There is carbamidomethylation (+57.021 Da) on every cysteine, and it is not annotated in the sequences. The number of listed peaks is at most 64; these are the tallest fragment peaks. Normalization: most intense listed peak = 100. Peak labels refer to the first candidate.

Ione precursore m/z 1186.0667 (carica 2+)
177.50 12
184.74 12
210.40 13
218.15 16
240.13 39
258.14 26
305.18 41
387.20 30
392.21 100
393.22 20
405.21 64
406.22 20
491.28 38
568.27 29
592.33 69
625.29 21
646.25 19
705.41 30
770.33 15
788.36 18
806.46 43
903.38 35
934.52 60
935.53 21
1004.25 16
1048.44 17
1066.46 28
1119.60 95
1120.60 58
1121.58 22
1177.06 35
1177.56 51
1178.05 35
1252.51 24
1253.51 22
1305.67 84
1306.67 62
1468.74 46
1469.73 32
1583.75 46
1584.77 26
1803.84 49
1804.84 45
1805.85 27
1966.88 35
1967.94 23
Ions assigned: none
Matches: not identified
Precursor neutral mass: 2370.119 Da

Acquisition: Organism of origin: Homo sapiens. Analysis was carried out on Q Exactive. Fragments were measured at unit resolution, so match them within 0.5 m/z.